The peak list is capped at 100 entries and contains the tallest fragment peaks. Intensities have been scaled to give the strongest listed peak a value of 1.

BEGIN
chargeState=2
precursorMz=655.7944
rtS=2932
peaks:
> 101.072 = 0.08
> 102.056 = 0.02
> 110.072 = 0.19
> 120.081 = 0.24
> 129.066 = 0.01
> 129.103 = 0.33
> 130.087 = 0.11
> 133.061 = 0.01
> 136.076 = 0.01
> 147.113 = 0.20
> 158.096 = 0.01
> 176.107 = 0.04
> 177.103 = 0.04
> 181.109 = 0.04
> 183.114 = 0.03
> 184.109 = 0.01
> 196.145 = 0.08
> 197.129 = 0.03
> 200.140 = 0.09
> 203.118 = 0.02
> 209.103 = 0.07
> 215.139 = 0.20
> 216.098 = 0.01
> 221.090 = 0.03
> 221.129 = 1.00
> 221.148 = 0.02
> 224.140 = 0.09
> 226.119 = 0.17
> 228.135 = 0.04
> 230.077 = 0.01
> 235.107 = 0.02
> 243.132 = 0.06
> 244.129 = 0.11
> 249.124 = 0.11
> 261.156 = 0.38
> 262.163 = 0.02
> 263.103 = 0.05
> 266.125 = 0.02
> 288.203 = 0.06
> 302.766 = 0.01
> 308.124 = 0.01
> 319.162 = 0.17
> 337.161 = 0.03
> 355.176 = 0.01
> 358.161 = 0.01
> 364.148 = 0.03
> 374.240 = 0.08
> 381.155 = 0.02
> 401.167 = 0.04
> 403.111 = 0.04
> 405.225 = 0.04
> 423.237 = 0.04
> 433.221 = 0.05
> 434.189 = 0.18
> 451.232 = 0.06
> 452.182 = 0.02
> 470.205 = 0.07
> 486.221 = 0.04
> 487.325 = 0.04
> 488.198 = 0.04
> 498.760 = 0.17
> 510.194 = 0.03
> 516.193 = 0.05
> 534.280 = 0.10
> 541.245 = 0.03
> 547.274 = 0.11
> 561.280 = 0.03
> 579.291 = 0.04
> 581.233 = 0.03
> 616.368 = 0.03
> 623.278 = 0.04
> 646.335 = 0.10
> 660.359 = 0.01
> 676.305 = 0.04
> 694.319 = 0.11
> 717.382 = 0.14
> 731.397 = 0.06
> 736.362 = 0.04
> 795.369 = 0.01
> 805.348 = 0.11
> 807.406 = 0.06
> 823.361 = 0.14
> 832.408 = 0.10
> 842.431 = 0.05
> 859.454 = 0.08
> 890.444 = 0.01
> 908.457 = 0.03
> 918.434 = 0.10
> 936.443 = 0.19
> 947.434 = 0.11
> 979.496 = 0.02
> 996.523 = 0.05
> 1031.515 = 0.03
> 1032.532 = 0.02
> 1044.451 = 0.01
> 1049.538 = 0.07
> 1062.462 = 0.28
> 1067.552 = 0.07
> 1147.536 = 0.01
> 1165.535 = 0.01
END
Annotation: 221.129 -> a2; 129.103 -> y1-H2O; 1062.462 -> y10; 120.081 -> F immonium; 147.113 -> y1; 434.189 -> y4; 319.162 -> y3; 717.382 -> y7; 244.129 -> y2-H2O; 547.274 -> y5; 130.087 -> y1-NH3; 947.434 -> y9; 249.124 -> b2; 832.408 -> y8; 401.167 -> internal N[Deamidated]DGL; 403.111 -> internal DN[Deamidated]DG; 364.148 -> b3; 1044.451 -> y10-H2O; 660.359 -> y6
Plausible peptides:
- TFDN[Deamidated]DGLIDGDK - confident, 99%
Formula: C55H83N13O24; Calculated mass: 1309.5674 Da; Share of listed intensity explained: 42%; Bonds covered: 9 of 11; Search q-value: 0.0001; Neutral mass: 1309.574 Da

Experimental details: Species: Drosophila melanogaster. Conditions of this sample: material: flight muscle. Digestion was done with trypsin. How were the spectra acquired? On Q Exactive HF, using HCD.